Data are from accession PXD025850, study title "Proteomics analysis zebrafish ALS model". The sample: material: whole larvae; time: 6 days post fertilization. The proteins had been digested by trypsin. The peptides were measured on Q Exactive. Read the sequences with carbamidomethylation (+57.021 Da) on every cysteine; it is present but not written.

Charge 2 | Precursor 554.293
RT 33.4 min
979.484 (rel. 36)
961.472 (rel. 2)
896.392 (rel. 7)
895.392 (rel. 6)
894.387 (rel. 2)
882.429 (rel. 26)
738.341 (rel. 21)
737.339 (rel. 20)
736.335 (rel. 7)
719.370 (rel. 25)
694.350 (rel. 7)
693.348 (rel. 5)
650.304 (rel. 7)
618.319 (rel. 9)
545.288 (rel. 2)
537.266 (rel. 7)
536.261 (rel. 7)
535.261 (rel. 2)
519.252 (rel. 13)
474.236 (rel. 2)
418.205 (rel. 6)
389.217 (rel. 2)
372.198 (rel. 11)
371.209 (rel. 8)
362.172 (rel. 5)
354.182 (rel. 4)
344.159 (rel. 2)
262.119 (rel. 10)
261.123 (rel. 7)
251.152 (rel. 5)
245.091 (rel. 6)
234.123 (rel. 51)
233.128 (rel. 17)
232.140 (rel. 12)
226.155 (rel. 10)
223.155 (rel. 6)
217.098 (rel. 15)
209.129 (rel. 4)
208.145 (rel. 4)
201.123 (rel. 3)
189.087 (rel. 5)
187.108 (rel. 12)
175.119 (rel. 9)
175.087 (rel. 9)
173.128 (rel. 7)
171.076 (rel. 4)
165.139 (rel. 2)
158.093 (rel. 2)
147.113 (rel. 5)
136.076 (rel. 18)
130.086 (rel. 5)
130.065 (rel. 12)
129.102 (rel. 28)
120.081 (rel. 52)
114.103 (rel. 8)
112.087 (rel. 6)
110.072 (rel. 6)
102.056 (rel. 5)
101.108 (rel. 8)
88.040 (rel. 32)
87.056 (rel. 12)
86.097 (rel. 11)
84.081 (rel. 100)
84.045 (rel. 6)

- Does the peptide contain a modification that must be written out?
  No modifications to list.

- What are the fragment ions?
  175.12  y1 +R
232.14  y2 +G
418.21  y4 +GE
519.25  y5 +T
618.32  y6 +V
719.37  y7 +T
882.43  y8 +Y
979.48  y9 +P
226.16  b2 +KP
389.22  b3 +Y
158.09  y1-NH3
344.16  y3-NH3
961.47  y9-H2O
208.15  b2-H2O
209.13  b2-NH3
371.21  b3-H2O
101.11  a1
545.29  precursor-H2O 2+
362.17  PYT internal
84.05  immonium E-H2O
84.08  immonium K-NH3
102.06  immonium E
112.09  immonium R-NH3
136.08  immonium Y

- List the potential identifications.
  KPYTVTGEGR, probability 99%